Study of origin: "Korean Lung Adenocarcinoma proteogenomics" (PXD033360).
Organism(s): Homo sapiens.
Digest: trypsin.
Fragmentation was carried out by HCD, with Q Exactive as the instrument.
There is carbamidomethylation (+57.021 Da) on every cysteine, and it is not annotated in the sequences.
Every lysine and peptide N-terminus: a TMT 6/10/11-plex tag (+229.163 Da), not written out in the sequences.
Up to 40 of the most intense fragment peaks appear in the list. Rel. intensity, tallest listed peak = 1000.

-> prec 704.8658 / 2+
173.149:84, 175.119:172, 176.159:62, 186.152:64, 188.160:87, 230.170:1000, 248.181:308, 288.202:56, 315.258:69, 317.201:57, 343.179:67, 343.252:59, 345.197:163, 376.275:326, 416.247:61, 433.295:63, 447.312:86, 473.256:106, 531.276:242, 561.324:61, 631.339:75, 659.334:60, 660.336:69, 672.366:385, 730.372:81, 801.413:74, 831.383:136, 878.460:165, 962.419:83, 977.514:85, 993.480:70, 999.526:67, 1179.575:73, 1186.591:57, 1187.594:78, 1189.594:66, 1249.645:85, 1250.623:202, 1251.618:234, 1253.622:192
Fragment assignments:
376.275,y1 +K
447.312,y2 +A
878.460,y6
993.480,y7 +D
416.247,b1 +W
531.276,b2 +D
831.383,b5 +GNE
962.419,b6 +M
561.324,y3-NH3
345.197,y4-H2O++
230.170,intact tag
Putative IDs:
1. WDGNEMAK, 99%
PTMs: only the fixed ones; Elemental formula: C56[13C]8H99N13[15N]2O18S; Calculated monoisotopic mass: 1407.7222 Da; Mass error: -3.7 ppm; Cleavages seen: 5 of 7; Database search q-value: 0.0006; Protein's organism: Homo sapiens; Residues whose order the peaks leave open: G3-E5